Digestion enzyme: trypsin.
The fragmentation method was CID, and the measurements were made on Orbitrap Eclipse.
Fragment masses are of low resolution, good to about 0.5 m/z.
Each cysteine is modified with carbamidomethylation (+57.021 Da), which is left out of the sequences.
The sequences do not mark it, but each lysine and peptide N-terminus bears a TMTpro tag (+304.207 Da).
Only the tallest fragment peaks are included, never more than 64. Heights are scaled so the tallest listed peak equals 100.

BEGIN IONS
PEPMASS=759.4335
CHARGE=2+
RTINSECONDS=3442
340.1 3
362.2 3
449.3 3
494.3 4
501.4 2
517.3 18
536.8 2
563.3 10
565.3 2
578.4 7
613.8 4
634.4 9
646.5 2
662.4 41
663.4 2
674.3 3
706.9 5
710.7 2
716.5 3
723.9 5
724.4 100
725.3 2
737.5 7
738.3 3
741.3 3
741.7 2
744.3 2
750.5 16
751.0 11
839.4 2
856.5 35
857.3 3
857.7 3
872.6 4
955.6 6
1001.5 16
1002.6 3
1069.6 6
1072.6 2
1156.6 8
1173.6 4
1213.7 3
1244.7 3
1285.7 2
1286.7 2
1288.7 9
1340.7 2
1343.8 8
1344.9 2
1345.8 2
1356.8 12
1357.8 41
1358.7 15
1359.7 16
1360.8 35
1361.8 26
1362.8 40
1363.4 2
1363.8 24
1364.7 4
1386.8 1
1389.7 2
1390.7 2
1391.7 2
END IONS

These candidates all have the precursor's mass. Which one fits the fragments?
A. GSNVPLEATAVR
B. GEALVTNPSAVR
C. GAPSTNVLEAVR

GSNVPLEATAVR, choice A. b and y ions that find a matching peak: 17 for A, 7 for B and 6 for C.

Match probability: 0.99
Fragment assignments:
362.2 → b1
449.3 → b2
517.3 → y5
563.3 → b3
634.4 → a4
662.4 → b4
663.4 → b4 isotope
750.5 → p-H2O++
856.5 → y8
872.6 → b6
955.6 → y9
1001.5 → b7
1002.6 → b7 isotope
1069.6 → y10
1072.6 → b8
1156.6 → y11 or b9-NH3
1173.6 → b9
1244.7 → b10
1343.8 → b11
1344.9 → b11 isotope